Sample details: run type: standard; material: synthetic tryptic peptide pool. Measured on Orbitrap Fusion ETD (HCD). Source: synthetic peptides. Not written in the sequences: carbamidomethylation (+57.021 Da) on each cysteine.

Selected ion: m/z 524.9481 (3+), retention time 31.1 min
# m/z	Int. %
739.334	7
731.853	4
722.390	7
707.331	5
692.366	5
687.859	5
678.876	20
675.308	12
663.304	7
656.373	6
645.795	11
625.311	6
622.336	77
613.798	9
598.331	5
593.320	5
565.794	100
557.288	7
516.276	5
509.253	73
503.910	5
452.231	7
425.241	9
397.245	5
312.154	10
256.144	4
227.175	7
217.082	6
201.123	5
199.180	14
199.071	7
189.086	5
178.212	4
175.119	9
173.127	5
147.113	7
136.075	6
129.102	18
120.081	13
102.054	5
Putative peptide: ESILINNGSRWAGR (firm, 99%)
Chemical formula: C67H109N23O21
Monoisotopic mass: 1571.8168 Da
Precursor mass error: +3.6 ppm
Matched intensity: 69%
Observed mass: 1571.822 Da
Interpreted peaks:
102.054	a(1)
173.127	internal SI-CO
175.119	y(1)
189.086	a(2)
199.071	b(2)-H2O
199.180	internal IL-CO
201.123	internal SI
217.082	b(2)
227.175	internal IL
312.154	b(3)-H2O
425.241	b(4)-H2O
452.231	y(8)^2
509.253	y(9)^2
565.794	y(10)^2
622.336	y(11)^2
678.876	y(12)^2
722.390	y(13)^2